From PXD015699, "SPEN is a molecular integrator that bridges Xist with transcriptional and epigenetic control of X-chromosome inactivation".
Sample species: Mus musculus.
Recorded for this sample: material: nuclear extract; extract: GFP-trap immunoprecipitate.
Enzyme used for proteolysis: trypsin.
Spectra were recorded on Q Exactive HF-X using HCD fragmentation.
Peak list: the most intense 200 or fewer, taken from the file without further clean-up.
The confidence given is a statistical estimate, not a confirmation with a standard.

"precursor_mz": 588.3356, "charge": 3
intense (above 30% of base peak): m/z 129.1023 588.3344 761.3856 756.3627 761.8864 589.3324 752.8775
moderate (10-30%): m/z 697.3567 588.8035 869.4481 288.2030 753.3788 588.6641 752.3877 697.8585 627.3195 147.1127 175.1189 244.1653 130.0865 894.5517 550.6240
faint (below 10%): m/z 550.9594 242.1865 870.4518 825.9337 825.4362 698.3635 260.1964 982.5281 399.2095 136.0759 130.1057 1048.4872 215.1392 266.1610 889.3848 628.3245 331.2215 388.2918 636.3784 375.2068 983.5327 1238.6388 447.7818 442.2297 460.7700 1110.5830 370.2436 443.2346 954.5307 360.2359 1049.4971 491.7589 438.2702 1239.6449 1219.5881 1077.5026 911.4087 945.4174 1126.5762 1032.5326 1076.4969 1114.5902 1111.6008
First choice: RQNLDEILQQHKLK
Certainty: 99%
Mods: none | Theoretical neutral mass: 1761.9850 Da | Explained intensity: 47% | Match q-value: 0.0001 | Taxon: Mus musculus
Peaks accounted for:
mz,ion
147.1127,y1
260.1964,y2
388.2918,y3
894.5517,y7
447.7818,y7^2+
399.2095,b3
627.3195,b5
756.3627,b6
869.4481,b7
982.5281,b8
1110.5830,b9
1238.6388,b10
129.1023,y1-H2O
130.0865,y1-NH3
242.1865,y2-H2O
636.3784,y5-NH3
954.5307,a8
588.3344,parent^3+
130.1057,y1-H2O isotope
588.6641,parent^3+ isotope
628.3245,b5 isotope
870.4518,b7 isotope
983.5327,b8 isotope
1239.6449,b10 isotope